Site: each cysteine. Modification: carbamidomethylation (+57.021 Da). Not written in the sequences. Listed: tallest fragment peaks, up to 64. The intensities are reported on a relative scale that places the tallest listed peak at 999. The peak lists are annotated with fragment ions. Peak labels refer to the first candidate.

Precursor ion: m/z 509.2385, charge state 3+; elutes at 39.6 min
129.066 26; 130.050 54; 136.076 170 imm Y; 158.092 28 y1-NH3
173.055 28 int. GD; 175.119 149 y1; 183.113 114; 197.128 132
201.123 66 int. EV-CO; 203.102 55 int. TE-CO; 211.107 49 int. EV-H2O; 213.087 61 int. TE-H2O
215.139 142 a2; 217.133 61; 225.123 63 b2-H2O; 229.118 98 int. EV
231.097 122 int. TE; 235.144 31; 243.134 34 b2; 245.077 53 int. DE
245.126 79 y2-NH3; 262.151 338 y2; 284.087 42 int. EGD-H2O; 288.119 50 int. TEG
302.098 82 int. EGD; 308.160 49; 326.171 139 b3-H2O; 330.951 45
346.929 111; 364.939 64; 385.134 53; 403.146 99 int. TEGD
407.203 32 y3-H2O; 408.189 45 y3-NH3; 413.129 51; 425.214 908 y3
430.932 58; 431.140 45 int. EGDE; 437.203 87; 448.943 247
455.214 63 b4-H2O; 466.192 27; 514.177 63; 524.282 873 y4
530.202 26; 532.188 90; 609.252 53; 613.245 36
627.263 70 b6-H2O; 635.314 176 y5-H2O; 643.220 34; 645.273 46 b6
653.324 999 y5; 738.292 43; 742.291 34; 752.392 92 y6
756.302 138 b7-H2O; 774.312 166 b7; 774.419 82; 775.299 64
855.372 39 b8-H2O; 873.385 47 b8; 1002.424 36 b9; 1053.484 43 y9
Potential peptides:
1. EITEGDEVEVYSR (very strong, 99%)
Precursor mass error: -0.5 ppm
Backbone bonds with an ion: 9 of 12
Protein: RNA-binding protein FXR2 (FXR2, P51116)
Residues: 68-80
Order not shown by the fragments: E1-I2, T3-E4, G5-D6

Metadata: The sample comes from Homo sapiens. Digestion was done with trypsin. The fragmentation method was HCD.